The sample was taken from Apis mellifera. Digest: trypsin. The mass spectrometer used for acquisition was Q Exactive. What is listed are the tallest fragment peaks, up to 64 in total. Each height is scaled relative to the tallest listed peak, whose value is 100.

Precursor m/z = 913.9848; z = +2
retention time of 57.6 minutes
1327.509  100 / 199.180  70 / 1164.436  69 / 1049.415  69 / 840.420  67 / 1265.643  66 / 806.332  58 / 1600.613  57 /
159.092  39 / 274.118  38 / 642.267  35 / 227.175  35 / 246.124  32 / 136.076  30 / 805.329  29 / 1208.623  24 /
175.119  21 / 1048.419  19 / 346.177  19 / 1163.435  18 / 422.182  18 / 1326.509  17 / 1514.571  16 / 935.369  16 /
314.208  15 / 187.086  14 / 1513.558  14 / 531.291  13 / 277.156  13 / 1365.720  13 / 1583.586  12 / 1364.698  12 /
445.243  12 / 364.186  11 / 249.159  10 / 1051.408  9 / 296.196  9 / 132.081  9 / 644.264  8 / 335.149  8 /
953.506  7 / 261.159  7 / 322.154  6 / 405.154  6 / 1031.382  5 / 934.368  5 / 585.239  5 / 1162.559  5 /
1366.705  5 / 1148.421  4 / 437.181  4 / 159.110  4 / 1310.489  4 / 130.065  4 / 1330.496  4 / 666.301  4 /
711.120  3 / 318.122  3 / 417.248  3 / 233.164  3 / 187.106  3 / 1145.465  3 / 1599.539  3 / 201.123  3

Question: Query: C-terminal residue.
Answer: That is arginine (R).

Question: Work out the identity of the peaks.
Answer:
136.076,immonium Y
175.119,y1
249.159,a2
277.156,b2
346.177,b3-H2O
364.186,b3
445.243,b4-H2O
531.291,y4
840.420,y7
953.506,y8
1208.623,y11
1265.643,y12
1364.698,y13

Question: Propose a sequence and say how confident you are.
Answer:
1. YLSVVGPSALPPDQLDR | 99%
Probable second peptide in the scan: LISWYDNEYGYSC(+57.02)R/2 at m/z 913.40, with b2 227.175, b3 314.208, y2 335.149, y3 422.182, y5 642.267, y6 805.329, y7 934.368, y8 1048.419, y9 1163.435, y10 1326.509